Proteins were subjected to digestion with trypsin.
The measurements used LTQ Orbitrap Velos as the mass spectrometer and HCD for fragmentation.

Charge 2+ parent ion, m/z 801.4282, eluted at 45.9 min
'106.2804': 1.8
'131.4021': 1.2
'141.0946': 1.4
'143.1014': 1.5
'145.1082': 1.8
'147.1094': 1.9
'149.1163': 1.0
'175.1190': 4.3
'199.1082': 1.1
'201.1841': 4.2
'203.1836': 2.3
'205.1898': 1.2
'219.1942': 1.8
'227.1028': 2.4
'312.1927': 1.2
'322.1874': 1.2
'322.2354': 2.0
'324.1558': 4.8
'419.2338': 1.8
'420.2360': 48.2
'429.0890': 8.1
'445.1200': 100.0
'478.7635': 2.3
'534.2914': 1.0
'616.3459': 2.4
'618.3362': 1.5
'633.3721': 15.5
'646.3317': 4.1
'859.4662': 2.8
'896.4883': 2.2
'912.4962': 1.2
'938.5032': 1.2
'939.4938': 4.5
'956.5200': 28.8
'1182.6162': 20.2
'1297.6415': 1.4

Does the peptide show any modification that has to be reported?
Yes, this peptide carries an iTRAQ 8-plex tag on the N-terminus.

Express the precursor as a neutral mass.
1600.842 Da, i.e. (m/z − 1.00728) × 2.

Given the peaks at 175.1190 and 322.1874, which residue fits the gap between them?
The match is phenylalanine (F): gap 147.0684, residue mass 147.0684.

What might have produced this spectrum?
(+304.21)-DPEPPEPLTFR, firm, 99%

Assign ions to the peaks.
b1 (420.2360); y8 (956.5200); y10 (1182.6162); y5 (633.3721); internal-PEP (324.1558); y8-NH3 (939.4938); y1 (175.1190); b3 (646.3317); y7 (859.4662); internal-PE (227.1028); y5-NH3 (616.3459); y8++ (478.7635); a3 (618.3362); internal-PLT (312.1927); y2 (322.1874); y8-H2O (938.5032); internal-PE-CO (199.1082); internal-PPEPL (534.2914)

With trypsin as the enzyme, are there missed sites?
No.

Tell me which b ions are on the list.
b1 and b3.

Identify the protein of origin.
Protein bassoon (Bsn, O88778, Rattus norvegicus), residues 1939 to 1949.

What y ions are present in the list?
y1, y2, y5, y7, y8 and y10.